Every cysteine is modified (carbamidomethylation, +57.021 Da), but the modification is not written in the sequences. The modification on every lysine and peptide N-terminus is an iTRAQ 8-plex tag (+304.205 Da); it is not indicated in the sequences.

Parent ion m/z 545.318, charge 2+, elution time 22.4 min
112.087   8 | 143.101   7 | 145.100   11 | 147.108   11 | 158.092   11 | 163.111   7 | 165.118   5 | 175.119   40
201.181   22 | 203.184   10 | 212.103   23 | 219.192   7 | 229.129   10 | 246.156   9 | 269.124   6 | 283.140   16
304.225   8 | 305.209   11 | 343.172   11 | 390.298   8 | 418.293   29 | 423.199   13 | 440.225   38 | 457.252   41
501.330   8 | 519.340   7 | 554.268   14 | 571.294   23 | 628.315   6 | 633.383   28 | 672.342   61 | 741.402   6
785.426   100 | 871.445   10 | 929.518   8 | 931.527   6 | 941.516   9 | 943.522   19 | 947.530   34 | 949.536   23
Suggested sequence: ITNPNAR
Probability: 0.98
Modifications: only the fixed ones
Chemical formula: C39[13C]7H80N15[15N]O14
Calculated mass: 1088.6245 Da
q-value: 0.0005
Observed mass: 1088.621 Da
Order not fixed by the main ion series: P4-N5
Annotated peaks:
112.087   8 imm R-NH3 | 143.101   7 none | 145.100   11 none | 147.108   11 none | 158.092   11 y1-NH3 | 163.111   7 none | 165.118   5 none | 175.119   40 y1
201.181   22 none | 203.184   10 none | 212.103   23 internal-NP | 219.192   7 none | 229.129   10 y4²⁺ | 246.156   9 y2 | 269.124   6 none | 283.140   16 internal-PNA
304.225   8 none | 305.209   11 none | 343.172   11 y3-NH3 | 390.298   8 a1 | 418.293   29 b1 | 423.199   13 none | 440.225   38 y4-NH3 | 457.252   41 y4
501.330   8 b2-H2O | 519.340   7 b2 | 554.268   14 y5-NH3 | 571.294   23 y5 | 628.315   6 none | 633.383   28 b3 | 672.342   61 y6 | 741.402   6 none
785.426   100 none | 871.445   10 none | 929.518   8 none | 931.527   6 none | 941.516   9 none | 943.522   19 none | 947.530   34 none | 949.536   23 none

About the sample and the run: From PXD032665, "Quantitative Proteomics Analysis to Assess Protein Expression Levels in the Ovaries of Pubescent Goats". Sample source (organism): Capra hircus. Sample details: strain: Anhui white goat; material: ovary; itraq mix: prepubertal and pubertal ovaries. Cleavage enzyme: trypsin. The instrument in this experiment was Q Exactive HF.